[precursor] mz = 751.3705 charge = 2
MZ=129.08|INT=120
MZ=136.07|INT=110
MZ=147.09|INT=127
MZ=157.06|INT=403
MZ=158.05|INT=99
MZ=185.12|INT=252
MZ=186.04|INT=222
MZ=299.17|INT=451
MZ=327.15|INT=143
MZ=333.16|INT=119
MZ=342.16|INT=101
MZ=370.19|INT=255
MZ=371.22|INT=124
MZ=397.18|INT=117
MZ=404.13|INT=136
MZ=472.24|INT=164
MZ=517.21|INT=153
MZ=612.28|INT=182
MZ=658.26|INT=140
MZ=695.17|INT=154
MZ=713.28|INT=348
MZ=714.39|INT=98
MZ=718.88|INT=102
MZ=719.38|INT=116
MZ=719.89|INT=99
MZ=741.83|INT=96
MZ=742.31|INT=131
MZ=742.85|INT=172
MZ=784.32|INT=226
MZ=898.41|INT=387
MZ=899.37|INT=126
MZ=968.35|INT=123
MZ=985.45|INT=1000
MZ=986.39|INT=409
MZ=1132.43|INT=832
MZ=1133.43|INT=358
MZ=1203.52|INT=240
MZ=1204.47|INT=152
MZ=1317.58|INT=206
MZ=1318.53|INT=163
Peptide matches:
1) AINAFSNATTNSYK (prob. 99%)
Modified residues: none
Formula: C65H100N18O23
Intensity explained: 79%
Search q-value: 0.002
Measured neutral mass: 1500.726 Da
Peak annotations:
MZ=129.08|INT=120 <y1-18>
MZ=136.07|INT=110 <imm(Y)>
MZ=147.09|INT=127 <y1>
MZ=157.06|INT=403 <a2>
MZ=158.05|INT=99 <?>
MZ=185.12|INT=252 <b2>
MZ=186.04|INT=222 <?>
MZ=299.17|INT=451 <b3>
MZ=327.15|INT=143 <?>
MZ=333.16|INT=119 <?>
MZ=342.16|INT=101 <a4>
MZ=370.19|INT=255 <b4>
MZ=371.22|INT=124 <?>
MZ=397.18|INT=117 <y3>
MZ=404.13|INT=136 <?>
MZ=472.24|INT=164 <?>
MZ=517.21|INT=153 <b5>
MZ=612.28|INT=182 <y5>
MZ=658.26|INT=140 <?>
MZ=695.17|INT=154 <?>
MZ=713.28|INT=348 <y6>
MZ=714.39|INT=98 <y6 iso1>
MZ=718.88|INT=102 <?>
MZ=719.38|INT=116 <?>
MZ=719.89|INT=99 <?>
MZ=741.83|INT=96 <?>
MZ=742.31|INT=131 <precursor-18^2>
MZ=742.85|INT=172 <?>
MZ=784.32|INT=226 <y7>
MZ=898.41|INT=387 <y8>
MZ=899.37|INT=126 <y8 iso1>
MZ=968.35|INT=123 <y9-17>
MZ=985.45|INT=1000 <y9>
MZ=986.39|INT=409 <y9 iso1>
MZ=1132.43|INT=832 <y10>
MZ=1133.43|INT=358 <y10 iso1>
MZ=1203.52|INT=240 <y11>
MZ=1204.47|INT=152 <y11 iso1>
MZ=1317.58|INT=206 <y12>
MZ=1318.53|INT=163 <y12 iso1>

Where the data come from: Experimental condition: organism: marine plankton community; material: filtered near-surface seawater particles. Protease for the digest: trypsin. Run on Orbitrap Fusion, fragmented with HCD. Low-resolution MS/MS; allow 0.5 m/z on fragment masses.